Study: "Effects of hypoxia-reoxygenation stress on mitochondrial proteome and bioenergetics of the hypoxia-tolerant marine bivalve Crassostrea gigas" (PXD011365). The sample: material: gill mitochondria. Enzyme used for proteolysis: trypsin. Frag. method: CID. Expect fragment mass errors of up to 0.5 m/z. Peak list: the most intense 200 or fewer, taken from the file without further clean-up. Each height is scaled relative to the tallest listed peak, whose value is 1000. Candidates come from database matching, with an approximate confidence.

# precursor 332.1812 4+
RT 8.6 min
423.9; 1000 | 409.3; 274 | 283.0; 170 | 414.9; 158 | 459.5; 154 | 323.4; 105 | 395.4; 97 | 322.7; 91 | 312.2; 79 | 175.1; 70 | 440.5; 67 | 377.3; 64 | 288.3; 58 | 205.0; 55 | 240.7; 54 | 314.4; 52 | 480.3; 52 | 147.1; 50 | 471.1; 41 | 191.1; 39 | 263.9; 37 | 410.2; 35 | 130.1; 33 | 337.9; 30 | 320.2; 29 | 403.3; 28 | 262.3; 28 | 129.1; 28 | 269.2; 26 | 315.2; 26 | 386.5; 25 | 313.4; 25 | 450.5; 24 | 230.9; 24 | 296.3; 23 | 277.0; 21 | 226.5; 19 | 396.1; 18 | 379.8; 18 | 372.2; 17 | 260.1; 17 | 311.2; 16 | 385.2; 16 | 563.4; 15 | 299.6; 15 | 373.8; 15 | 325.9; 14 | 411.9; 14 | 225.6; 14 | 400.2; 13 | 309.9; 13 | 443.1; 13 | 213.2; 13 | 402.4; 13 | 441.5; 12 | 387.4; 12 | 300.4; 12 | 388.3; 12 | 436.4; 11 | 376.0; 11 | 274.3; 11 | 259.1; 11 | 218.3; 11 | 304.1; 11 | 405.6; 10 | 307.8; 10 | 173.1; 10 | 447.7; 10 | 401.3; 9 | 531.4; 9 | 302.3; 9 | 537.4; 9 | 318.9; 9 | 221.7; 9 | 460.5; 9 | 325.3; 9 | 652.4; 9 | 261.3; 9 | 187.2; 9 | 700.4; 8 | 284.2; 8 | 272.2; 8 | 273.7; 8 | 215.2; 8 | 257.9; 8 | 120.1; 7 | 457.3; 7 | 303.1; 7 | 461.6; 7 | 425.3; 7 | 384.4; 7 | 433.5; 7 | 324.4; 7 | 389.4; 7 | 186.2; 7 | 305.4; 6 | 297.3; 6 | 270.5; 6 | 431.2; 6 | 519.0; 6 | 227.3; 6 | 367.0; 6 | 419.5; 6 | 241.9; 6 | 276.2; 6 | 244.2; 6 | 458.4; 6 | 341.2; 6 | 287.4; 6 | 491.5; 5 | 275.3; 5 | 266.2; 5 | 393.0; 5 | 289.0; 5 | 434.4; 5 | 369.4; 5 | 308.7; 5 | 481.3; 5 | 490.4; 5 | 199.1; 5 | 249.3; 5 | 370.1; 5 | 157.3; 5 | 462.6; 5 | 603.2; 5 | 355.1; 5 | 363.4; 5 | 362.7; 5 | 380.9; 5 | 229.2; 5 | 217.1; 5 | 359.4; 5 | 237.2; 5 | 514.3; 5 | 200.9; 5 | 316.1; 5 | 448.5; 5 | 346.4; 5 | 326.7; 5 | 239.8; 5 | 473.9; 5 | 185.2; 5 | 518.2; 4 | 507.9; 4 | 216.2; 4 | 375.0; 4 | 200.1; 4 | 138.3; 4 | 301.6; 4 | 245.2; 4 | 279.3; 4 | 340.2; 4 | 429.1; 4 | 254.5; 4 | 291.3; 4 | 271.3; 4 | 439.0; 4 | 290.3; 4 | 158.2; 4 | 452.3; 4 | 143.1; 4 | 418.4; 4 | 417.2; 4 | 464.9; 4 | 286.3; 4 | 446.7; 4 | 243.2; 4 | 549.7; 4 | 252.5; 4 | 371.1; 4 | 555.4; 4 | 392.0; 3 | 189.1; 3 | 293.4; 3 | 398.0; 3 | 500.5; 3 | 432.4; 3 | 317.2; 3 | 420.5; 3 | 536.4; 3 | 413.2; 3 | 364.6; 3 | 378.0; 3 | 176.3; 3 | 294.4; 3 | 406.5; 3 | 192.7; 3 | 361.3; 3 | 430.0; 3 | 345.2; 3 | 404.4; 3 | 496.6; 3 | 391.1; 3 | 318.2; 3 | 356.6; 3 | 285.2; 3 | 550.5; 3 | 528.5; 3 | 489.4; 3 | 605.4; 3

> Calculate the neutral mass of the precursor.
1324.696 Da, calculated as (m/z − 1.00728) × 4.

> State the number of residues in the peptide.
Its length is 13 residues.

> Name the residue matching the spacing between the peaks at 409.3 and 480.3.
It works out to 71.0, which fits alanine (A) (residue mass 71.0).

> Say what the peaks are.
147.1: y(1)+ +K, 337.9: y(6)++, 395.4: y(7)++ +D, 423.9: y(8)++ +G, 283.0: y(8)+++, 459.5: y(9)++ +A, 312.2: b(3)+ +PDV, 409.3: b(4)+ +P, 480.3: b(5)+ +A, 269.2: b(6)++ +G, 130.1: y(1)-NH3+, 414.9: y(8)-H2O++, 410.2: b(4)+ iso1, 481.3: b(5)+ iso1

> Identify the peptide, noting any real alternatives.
* PDVPAGDVDKGKK | 0.99

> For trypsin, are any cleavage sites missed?
2 in total, after K10 and K12.

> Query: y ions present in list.
y1, y6, y7, y8 and y9.

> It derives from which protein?
Cytochrome c domain-containing protein (A0A8W8MEF6), residues 21 to 33 (shared; other genes: 4).

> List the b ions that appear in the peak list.
b3, b4, b5 and b6.